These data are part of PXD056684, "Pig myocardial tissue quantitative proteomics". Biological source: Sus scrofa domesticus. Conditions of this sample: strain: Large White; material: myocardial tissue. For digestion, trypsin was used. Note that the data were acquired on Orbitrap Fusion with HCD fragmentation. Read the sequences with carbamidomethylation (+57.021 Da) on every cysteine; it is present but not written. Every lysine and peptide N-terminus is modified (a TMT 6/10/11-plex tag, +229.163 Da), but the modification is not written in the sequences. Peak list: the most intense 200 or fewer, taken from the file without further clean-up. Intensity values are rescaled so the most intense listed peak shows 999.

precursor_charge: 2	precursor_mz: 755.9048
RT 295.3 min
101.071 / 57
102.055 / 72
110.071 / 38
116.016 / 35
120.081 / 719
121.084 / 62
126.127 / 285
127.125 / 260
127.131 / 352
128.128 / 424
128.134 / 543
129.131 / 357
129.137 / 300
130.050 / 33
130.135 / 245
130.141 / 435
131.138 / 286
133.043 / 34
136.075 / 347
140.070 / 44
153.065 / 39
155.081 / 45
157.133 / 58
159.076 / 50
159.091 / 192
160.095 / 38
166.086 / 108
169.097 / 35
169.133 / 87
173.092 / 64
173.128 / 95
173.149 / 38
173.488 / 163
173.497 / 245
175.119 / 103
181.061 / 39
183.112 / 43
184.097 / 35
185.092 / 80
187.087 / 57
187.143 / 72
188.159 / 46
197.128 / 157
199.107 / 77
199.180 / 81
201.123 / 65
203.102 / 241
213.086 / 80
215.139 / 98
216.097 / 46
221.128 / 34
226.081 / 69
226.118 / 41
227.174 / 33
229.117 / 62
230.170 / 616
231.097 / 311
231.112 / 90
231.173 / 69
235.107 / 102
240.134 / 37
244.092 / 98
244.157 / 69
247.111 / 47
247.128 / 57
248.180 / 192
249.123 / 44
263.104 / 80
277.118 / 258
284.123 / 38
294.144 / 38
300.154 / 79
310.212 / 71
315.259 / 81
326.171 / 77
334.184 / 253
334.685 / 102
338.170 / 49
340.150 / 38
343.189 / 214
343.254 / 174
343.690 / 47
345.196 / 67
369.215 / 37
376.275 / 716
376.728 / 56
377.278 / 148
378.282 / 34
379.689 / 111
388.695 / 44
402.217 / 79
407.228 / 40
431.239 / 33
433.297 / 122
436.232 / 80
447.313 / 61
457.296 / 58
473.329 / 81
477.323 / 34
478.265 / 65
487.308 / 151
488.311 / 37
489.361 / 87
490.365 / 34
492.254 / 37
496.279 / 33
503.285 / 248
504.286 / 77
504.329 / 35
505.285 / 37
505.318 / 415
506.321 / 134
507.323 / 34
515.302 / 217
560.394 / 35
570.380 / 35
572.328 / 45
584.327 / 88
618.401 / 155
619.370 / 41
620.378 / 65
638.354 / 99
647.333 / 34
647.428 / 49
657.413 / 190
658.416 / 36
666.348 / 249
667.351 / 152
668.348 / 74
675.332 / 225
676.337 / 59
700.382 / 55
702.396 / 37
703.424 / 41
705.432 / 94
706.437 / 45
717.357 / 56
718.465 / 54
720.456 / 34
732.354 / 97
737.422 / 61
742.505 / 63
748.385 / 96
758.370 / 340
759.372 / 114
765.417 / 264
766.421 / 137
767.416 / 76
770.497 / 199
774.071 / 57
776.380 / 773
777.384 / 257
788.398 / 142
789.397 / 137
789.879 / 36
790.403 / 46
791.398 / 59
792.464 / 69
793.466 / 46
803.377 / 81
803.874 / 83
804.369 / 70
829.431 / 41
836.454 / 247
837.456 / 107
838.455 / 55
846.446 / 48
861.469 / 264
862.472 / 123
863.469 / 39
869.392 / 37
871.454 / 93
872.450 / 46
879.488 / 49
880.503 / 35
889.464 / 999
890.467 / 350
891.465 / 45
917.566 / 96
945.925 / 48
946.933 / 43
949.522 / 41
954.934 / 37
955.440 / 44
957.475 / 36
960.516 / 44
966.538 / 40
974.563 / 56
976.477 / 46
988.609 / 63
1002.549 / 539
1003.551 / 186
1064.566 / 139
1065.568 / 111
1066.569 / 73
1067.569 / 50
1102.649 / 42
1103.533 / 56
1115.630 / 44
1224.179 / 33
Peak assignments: E immonium 102.055 | F immonium 120.081 | F immonium iso1 121.084 | reporter ion 126.127 | reporter ion 127.125 | reporter ion 127.131 | reporter ion 128.128 | reporter ion 128.134 | reporter ion 129.131 | reporter ion 129.137 | reporter ion 130.135 | reporter ion 130.141 | reporter ion 131.138 | C(cam) immonium 133.043 | y1 166.086 | intact tag 230.170 | intact tag iso1 231.173 | y2-H2O 277.118 | b1 345.196 | b2 402.217 | a3 487.308 | a3 iso1 488.311 | b3 515.302 | a4 647.333 | b4 675.332 | b4 iso1 676.337 | a5 748.385 | b5-H2O 758.370 | b5-H2O iso1 759.372 | b5 776.380 | b5 iso1 777.384 | a6 861.469 | a6 iso1 862.472 | a6 iso2 863.469 | b6-H2O 871.454 | b6-H2O iso1 872.450 | b6 889.464 | b6 iso1 890.467 | b6 iso2 891.465 | b7 1002.549 | b7 iso1 1003.551 | b8 1115.630
Assignment: DGICTLLITEF
Estimated probability: 99%
PTMs: only the fixed ones
Monoisotopic mass: 1509.7952 Da
Precursor error: -0.1 ppm
Share of listed intensity explained: 44%
Bond coverage: 9 of 10
Neutral mass: 1509.795 Da
Peptide ends: one end was not made by the enzyme
Order not fixed by the main ion series: T9-E10